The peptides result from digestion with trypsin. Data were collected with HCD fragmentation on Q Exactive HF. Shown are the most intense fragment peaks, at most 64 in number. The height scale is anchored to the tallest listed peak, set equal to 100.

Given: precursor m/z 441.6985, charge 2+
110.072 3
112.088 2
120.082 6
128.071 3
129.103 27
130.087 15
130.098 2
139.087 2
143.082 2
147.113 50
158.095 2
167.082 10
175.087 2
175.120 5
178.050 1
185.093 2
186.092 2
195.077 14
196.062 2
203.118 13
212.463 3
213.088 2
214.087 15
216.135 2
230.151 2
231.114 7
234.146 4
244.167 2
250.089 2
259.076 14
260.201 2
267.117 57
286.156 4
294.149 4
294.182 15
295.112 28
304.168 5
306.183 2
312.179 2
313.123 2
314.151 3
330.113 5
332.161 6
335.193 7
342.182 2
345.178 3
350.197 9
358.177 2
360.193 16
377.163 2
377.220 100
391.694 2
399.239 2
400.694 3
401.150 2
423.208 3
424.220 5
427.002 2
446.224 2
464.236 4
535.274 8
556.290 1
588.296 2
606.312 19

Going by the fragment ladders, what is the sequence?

The precursor ion (m/z 441.6985, charge 2+) has a neutral mass of 881.382 Da.

y-ion series, C-terminus onward, starting at 19.018 (water plus a proton):
y1 147.113: +128.095 = K
y2 234.146: +87.033 = S
y3 335.193: +101.047 = T
y4 464.236: +129.043 = E
y5 535.274: +71.038 = A
y6 606.312: +71.038 = A
Between the last y ion and the whole peptide (MH+): 276.08 = a gap that may be E + M(+15.99) (this step gives no order)

So far the sequence reads {276.08}AAETSK, with masses in place of the unread parts.

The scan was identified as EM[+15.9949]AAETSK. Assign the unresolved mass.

The gap of 276.08 is EM[+15.9949], calculated 276.078.
Whole peptide: calculated 881.380 Da, measured 881.382.

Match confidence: 99%
Interpreted peaks:
m/z 129.103: y1-18
m/z 130.087: y1-17
m/z 147.113: y1
m/z 213.088: b2-64
m/z 216.135: y2-18
m/z 234.146: y2
m/z 259.076: b2-18
m/z 330.113: b3-18
m/z 335.193: y3
m/z 401.150: b4-18
m/z 446.224: y4-18
m/z 464.236: y4
m/z 535.274: y5
m/z 588.296: y6-18
m/z 606.312: y6